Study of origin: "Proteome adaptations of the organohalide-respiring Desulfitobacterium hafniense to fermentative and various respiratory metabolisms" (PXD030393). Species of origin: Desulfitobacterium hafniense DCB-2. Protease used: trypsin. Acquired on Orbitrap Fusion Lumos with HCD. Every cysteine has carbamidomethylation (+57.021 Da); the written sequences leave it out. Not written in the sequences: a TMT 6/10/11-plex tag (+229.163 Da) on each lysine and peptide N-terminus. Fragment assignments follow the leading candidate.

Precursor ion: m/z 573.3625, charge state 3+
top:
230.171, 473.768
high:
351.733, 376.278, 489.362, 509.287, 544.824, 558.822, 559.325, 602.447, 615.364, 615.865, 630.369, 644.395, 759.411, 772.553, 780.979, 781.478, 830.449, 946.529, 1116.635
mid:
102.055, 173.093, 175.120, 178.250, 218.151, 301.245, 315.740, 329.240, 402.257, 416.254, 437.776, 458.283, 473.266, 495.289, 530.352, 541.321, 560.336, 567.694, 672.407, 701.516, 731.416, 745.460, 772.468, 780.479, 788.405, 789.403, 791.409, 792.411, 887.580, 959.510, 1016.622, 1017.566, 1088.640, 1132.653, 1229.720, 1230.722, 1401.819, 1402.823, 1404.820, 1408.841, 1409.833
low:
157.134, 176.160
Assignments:
- y1, 376.278
- y2, 489.362
- y3, 602.447
- y4, 701.516
- y5, 772.553
- y6, 887.580
- y7, 1016.622
- b2²⁺, 351.733
- b3²⁺, 416.254
- b4, 946.529
- b4²⁺, 473.768
- b5, 1017.566
- b5²⁺, 509.287
- b6, 1116.635
- b6²⁺, 558.822
- b7, 1229.720
- b7²⁺, 615.364
- a6, 1088.640
- immonium E, 102.055
- whole tag, 230.171
- b6²⁺ M+1, 559.325
- b7²⁺ M+1, 615.865
- b7 M+1, 1230.722
Peptide call: KDEDAVIIK 99%
Formula: C69[13C]12H139N14[15N]3O22
Mass error: +3.6 ppm
Intensity explained: 59%
Bonds covered: 7 of 8
Species: Desulfitobacterium hafniense
Order not shown by the fragments: K1-D2